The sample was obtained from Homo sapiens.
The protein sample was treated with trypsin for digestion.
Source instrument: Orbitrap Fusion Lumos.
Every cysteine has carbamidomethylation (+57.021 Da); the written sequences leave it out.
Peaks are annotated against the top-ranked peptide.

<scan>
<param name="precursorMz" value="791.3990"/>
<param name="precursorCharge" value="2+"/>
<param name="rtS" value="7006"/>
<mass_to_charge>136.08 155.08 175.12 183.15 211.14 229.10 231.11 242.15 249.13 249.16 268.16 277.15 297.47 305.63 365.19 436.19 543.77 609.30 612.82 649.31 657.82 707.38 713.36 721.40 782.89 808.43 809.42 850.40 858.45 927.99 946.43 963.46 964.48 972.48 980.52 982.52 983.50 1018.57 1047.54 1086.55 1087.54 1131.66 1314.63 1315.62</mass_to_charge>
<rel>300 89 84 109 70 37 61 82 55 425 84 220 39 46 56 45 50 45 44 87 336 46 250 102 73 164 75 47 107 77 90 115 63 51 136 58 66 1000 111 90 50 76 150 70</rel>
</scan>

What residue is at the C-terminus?
Arginine, i.e. R.

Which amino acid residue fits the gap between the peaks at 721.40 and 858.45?
The gap amounts to 137.05; the matching residue is histidine (H) at residue mass 137.06.

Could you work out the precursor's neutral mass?
1580.783 Da, found by subtracting 1.00728 from the m/z and multiplying the difference by 2.

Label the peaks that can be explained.
Y immonium 136.08; b2 155.08; y1 175.12; b3 268.16; y9(2+) 543.77; y10(2+) 609.30; y11-17(2+) 649.31; y11(2+) 657.82; y6 721.40; y7 858.45; y11 1314.63

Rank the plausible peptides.
PGLPMNNHGNYIVR (confidence 99%)

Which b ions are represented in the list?
b2 and b3.

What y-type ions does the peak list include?
y1, y6, y7, y9, y10 and y11.